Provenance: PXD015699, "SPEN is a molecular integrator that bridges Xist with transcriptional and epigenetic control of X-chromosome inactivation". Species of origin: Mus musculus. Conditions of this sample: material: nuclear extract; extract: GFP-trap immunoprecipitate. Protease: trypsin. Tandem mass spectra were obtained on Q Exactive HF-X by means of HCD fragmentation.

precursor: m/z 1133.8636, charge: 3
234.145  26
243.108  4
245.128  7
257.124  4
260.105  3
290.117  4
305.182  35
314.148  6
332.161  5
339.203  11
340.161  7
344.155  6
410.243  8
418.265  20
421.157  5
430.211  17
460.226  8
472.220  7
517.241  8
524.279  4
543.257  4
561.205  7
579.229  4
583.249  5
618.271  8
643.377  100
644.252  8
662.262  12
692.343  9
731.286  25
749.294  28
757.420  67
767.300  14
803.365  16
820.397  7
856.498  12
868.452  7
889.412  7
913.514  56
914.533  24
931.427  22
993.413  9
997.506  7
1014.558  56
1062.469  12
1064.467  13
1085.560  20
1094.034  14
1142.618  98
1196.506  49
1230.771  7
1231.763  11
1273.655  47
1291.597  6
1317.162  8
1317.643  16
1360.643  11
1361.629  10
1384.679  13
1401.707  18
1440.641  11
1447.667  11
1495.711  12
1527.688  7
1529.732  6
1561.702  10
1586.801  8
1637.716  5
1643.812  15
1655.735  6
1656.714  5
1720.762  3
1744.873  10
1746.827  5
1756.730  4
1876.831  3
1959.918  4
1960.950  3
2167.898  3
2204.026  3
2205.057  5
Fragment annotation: 234.145 (y2); 243.108 (int GGQ); 245.128 (int PF); 257.124 (int QQ); 260.105 (int QM); 290.117 (int GMT); 305.182 (y3); 314.148 (int GQQ); 332.161 (int SPF); 339.203 (int PQL); 340.161 (int NPQ); 344.155 (int QTGG); 410.243 (int PQLA); 418.265 (y4); 421.157 (b4); 430.211 (int PFGQ); 561.205 (b6-H2O); 579.229 (b6); 643.377 (y6); 662.262 (b7-H2O); 692.343 (y14-H2O^2+); 749.294 (b8-H2O); 757.420 (y7); 767.300 (b8); 856.498 (y8); 913.514 (y9); 993.413 (b10-H2O); 1014.558 (y10); 1094.034 (y22-NH3^2+); 1142.618 (y12); 1196.506 (b12); 1273.655 (y13); 1317.162 (y26^2+); 1360.643 (y27^2+); 1384.679 (y14-NH3); 1401.707 (y14); 1440.641 (b14); 1527.688 (b15); 1586.801 (y16); 1637.716 (b16-H2O); 1643.812 (y17); 1655.735 (b16); 1744.873 (y18); 1959.918 (y20)
Proposed sequence: MGMTGTTSPFGQPFSQTGGQQMGATGVNPQLASK
Probability correct: 99%
Formula: C143H227N41O49S3
Calculated mass: 3398.5693 Da
Mass error: -0.1 ppm
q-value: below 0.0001
Neutral mass: 3398.569 Da
Stretches of unproven order: M1-T4, G5-T6, P9-Q12, P13-F14, G19-Q20, G23-A24, P29-Q30, S33-K34